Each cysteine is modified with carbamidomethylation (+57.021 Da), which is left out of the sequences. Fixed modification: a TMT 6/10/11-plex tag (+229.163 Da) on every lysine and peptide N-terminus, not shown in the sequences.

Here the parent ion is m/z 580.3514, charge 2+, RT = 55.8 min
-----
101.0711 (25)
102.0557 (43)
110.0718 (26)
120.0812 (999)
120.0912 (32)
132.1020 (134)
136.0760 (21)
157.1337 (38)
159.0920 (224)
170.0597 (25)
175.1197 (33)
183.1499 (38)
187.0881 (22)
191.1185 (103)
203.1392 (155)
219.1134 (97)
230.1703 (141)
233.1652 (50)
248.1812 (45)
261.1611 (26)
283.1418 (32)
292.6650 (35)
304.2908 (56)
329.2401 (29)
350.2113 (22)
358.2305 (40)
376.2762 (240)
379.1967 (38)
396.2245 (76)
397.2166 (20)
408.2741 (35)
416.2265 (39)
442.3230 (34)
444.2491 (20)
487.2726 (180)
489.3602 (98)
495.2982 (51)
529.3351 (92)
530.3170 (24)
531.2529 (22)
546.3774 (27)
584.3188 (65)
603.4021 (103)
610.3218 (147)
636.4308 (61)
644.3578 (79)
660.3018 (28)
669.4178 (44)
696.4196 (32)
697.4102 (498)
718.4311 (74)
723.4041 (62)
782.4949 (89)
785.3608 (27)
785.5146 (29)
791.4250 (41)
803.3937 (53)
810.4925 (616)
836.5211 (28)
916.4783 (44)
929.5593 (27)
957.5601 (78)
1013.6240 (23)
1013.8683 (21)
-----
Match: QEPLLFAL
Conf.: 0.99
Could also be: -
Mods: only the fixed ones | Bond coverage: 7 of 7 | Species: Rattus norvegicus | Precursor neutral mass: 1158.688 Da | Termini: one end was not made by the enzyme | Order not fixed by the main ion series: none
Fragment assignments:
-----
101.0711 (25) (Imm-Q)
102.0557 (43) (Imm-E)
110.0718 (26) (?)
120.0812 (999) (Imm-F)
120.0912 (32) (?)
132.1020 (134) (y1)
136.0760 (21) (?)
157.1337 (38) (?)
159.0920 (224) (?)
170.0597 (25) (?)
175.1197 (33) (?)
183.1499 (38) (?)
187.0881 (22) (?)
191.1185 (103) (internal FA-CO)
203.1392 (155) (y2)
219.1134 (97) (internal FA)
230.1703 (141) (intact tag)
233.1652 (50) (internal LF-CO)
248.1812 (45) (?)
261.1611 (26) (internal LF)
283.1418 (32) (?)
292.6650 (35) (?)
304.2908 (56) (?)
329.2401 (29) (?)
350.2113 (22) (y3)
358.2305 (40) (b1)
376.2762 (240) (?)
379.1967 (38) (?)
396.2245 (76) (?)
397.2166 (20) (?)
408.2741 (35) (?)
416.2265 (39) (?)
442.3230 (34) (?)
444.2491 (20) (?)
487.2726 (180) (b2)
489.3602 (98) (?)
495.2982 (51) (?)
529.3351 (92) (?)
530.3170 (24) (?)
531.2529 (22) (?)
546.3774 (27) (?)
584.3188 (65) (b3)
603.4021 (103) (?)
610.3218 (147) (?)
636.4308 (61) (?)
644.3578 (79) (?)
660.3018 (28) (?)
669.4178 (44) (a4)
696.4196 (32) (?)
697.4102 (498) (b4)
718.4311 (74) (?)
723.4041 (62) (?)
782.4949 (89) (a5)
785.3608 (27) (?)
785.5146 (29) (?)
791.4250 (41) (?)
803.3937 (53) (?)
810.4925 (616) (b5)
836.5211 (28) (?)
916.4783 (44) (?)
929.5593 (27) (?)
957.5601 (78) (b6)
1013.6240 (23) (?)
1013.8683 (21) (?)
-----

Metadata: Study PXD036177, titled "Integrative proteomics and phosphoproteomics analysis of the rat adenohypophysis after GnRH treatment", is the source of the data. The origin of the sample is Rattus norvegicus. Sample conditions: material: adenohypophysis; multiplexed conditions: negative control and GnRH (gonadorelin) treated. The peptides result from digestion with trypsin. Mass spectrometer Q Exactive HF, fragmentation HCD.